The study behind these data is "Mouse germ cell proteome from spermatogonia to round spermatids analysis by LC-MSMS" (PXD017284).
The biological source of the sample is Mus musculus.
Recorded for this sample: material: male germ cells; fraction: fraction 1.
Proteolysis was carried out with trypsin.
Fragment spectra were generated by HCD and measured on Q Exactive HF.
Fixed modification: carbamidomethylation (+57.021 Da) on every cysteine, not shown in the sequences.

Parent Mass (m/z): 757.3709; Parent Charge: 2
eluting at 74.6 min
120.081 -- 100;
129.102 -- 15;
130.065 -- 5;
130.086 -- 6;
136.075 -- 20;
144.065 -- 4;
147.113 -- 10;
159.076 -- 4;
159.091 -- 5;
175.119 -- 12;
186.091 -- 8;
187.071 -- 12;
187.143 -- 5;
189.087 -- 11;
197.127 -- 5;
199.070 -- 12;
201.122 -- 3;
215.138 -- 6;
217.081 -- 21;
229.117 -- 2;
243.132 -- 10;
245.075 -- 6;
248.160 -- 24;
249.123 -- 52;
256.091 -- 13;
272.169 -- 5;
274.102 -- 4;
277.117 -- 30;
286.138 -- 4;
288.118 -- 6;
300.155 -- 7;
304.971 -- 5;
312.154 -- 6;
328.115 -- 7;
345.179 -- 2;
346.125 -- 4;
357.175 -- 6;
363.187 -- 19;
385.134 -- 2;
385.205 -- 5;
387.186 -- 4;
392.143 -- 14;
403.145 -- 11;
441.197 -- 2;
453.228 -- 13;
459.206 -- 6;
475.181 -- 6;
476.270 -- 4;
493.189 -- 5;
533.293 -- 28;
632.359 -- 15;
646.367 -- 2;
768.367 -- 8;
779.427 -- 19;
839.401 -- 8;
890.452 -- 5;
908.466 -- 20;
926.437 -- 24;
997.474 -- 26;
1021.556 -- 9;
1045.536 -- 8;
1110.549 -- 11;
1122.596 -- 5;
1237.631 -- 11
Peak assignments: immonium F at 120.081, a2 at 249.123, b2 at 277.117, y5 at 533.293, y2 at 248.160, int DT at 217.081, y8 at 908.466, y7 at 779.427, y3 at 363.187, y1-H2O at 129.102, y6 at 632.359, b3 at 392.143, int DT-H2O at 199.070, y11 at 1237.631, int DT-CO at 189.087, y1 at 147.113, int LE at 243.132, y9 at 1021.556, int EDT-H2O at 328.115, int ED at 245.075, b4-H2O at 475.181, int EDTL at 459.206, int TL at 215.138, y1-NH3 at 130.086, b4 at 493.189, y10 at 1122.596, y8-H2O at 890.452, int TL-CO at 187.143, int VGID at 385.205, int TL-H2O at 197.127, int GIDT at 387.186, y4 at 476.270, int EDT at 346.125, int GID at 286.138, int ID-CO at 201.122, y3-H2O at 345.179, int ID at 229.117
Suggested sequence: FEDTLEFVGIDTK - 0.99
Calculated monoisotopic mass: 1512.7348 Da
Matched intensity: 68%
Backbone bonds with an ion: 11 of 12
From protein: Cullin-4B (Cul4b, A2A432)
Taxon: Mus musculus
Measured neutral mass: 1512.727 Da
Order taken from the database: F1-E2